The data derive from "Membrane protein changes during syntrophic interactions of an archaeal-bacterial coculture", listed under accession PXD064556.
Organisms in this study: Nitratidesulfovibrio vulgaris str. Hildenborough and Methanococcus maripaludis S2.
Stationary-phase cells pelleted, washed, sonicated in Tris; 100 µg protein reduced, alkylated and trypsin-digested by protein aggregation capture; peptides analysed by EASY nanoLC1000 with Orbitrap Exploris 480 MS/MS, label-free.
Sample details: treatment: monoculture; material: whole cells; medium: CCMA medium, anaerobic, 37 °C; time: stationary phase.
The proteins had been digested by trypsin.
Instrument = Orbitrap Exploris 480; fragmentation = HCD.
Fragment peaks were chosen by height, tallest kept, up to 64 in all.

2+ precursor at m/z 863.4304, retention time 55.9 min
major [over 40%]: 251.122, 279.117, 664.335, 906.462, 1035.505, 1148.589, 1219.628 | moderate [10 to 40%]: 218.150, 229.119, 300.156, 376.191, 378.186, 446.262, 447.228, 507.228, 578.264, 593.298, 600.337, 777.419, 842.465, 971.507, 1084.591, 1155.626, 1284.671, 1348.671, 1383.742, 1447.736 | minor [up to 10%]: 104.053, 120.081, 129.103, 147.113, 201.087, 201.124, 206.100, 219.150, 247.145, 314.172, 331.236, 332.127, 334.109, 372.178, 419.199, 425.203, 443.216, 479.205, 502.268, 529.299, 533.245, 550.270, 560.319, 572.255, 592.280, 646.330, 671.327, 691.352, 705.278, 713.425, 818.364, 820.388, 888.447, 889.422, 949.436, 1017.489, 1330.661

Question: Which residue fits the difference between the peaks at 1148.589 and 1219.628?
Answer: The step is 71.039; alanine (A) has residue mass 71.037 and matches it.

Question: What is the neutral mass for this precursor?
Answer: Neutral mass = 2 × (m/z − 1.00728) = 1724.846 Da.

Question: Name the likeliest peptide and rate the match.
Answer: MFVEALEEIAM[+15.9949]DIAK [99%]

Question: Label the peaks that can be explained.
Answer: 147.113 [y1], 218.150 [y2], 331.236 [y3], 446.262 [y4], 593.298 [y5], 664.335 [y6], 777.419 [y7], 906.462 [y8], 1035.505 [y9], 1148.589 [y10], 1219.628 [y11], 1348.671 [y12], 1447.736 [y13], 279.117 [b2], 378.186 [b3], 507.228 [b4], 578.264 [b5], 691.352 [b6], 820.388 [b7], 949.436 [b8], 129.103 [y1-H2O], 201.124 [y2-NH3], 529.299 [y5-CH4SO], 600.337 [y6-CH4SO], 646.330 [y6-H2O], 713.425 [y7-CH4SO], 842.465 [y8-CH4SO], 888.447 [y8-H2O], 971.507 [y9-CH4SO], 1017.489 [y9-H2O], 1084.591 [y10-CH4SO], 1155.626 [y11-CH4SO], 1284.671 [y12-CH4SO], 1330.661 [y12-H2O], 1383.742 [y13-CH4SO], 251.122 [a2], 550.270 [a5], 201.087 [int EA], 219.150 [int FV-CO], 229.119 [int VE], 247.145 [int FV], 300.156 [int VEA], 314.172 [int EAL], 334.109 [int AM[+15.9949]D], 372.178 [int LEE], 376.191 [int FVE], 443.216 [int EALE], 447.228 [int FVEA], 104.053 [immonium M], 120.081 [immonium F]

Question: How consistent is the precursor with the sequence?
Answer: The calculated value is m/z 863.4255, and the resulting error is +5.6 ppm.

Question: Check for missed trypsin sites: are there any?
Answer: None present.

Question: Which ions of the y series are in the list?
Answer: y1, y2, y3, y4, y5, y6, y7, y8, y9, y10, y11, y12 and y13.